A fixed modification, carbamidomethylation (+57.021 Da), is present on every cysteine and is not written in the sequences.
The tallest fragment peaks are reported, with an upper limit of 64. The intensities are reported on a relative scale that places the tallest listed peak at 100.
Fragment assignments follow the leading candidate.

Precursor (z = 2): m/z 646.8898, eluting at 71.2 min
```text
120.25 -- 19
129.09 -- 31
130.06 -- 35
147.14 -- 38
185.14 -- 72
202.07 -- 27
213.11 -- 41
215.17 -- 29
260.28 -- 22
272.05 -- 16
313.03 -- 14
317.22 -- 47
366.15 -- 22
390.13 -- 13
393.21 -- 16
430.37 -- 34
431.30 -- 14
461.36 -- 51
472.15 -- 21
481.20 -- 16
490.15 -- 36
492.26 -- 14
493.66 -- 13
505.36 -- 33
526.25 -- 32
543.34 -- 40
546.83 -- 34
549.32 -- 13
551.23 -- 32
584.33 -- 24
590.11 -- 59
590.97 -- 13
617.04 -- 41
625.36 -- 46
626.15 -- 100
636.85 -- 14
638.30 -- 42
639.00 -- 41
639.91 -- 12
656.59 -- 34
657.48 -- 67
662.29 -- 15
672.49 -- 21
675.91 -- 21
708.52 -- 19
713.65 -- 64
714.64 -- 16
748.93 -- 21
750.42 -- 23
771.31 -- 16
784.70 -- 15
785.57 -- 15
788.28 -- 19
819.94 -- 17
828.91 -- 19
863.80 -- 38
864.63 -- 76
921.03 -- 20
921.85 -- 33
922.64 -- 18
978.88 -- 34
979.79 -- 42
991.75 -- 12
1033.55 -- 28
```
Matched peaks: [(147.14, "y1"), (260.28, "y2"), (317.22, "y3"), (430.37, "y4"), (543.34, "y5"), (656.59, "y6"), (784.70, "y7"), (921.85, "y8"), (461.36, "y8²⁺"), (978.88, "y9"), (490.15, "y9²⁺"), (546.83, "y10²⁺"), (590.11, "y11²⁺"), (202.07, "b2"), (750.42, "b7"), (1033.55, "b10"), (129.09, "y1-H2O"), (638.30, "precursor-H2O²⁺")]
Proposed peptide: (+43.01)-ASLGHQLILGLK
Probability: 0.70
Alternatives: none of these [0.30]

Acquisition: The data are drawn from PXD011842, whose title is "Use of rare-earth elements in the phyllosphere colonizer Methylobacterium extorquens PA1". The origin of the sample is Methylorubrum extorquens PA1. Sample details: strain: PA1; material: bacterial cells. Proteolysis: trypsin. Mass spectrometer: Orbitrap Fusion. Fragmentation method: HCD. Fragment tolerance: 0.5 m/z.